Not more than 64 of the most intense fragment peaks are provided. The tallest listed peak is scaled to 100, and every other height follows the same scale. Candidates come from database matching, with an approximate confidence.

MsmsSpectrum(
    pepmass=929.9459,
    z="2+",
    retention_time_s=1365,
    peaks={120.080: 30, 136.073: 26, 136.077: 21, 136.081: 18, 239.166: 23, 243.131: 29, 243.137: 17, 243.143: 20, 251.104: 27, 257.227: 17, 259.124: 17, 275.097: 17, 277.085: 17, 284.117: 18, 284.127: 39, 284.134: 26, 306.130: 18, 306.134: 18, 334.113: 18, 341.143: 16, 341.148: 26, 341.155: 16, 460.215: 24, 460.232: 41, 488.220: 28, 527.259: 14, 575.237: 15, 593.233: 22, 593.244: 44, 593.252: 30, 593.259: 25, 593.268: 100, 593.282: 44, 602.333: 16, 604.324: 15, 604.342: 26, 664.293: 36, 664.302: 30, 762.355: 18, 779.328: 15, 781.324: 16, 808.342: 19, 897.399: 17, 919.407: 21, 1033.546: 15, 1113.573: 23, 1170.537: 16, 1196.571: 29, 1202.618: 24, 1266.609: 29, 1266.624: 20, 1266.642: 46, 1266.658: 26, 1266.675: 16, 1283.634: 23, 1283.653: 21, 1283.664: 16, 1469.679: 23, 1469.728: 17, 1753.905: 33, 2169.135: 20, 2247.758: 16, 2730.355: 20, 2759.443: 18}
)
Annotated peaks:
593.259	y6
664.293	y7
1033.546	y11
1196.571	y12
1283.634	y13
1469.728	y14
243.131	b2
897.399	b7
1266.624	b11
575.237	y6-H2O
1266.609	y13-NH3
808.342	b6-H2O
1202.618	b11-CH4SO
284.127	internal-PAD
341.148	internal-PADG
120.080	imm. F
136.077	imm. Y
Likeliest peptide: IEM[+15.9949]WSYAAKVAPADGFS
Estimated confidence: confident, 98%
PTMs: oxidation on M3
Elemental formula: C85H123N19O26S
Mass error: +8.9 ppm
Share of listed intensity explained: 27%
Protein match: Golgi apparatus protein 1 (GLG1, Q92896)
Position in protein: 1116-1132
Species: Homo sapiens
Neutral mass: 1857.877 Da

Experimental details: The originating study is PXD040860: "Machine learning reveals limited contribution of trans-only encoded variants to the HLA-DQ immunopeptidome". Taxonomy: Homo sapiens. Conditions of this sample: run type: fraction series; strain: IHW09090; material: HLA-homozygous B lymphoblastoid cells; medium: RPMI with 15% fetal bovine serum and sodium pyruvate; extract: HLA-DQ-bound peptides (SPVL3 antibody affinity eluate); fraction: RP-HPLC fraction 24. The peptides were analyzed without enzymatic digestion. For these measurements the instrument was TripleTOF 5600.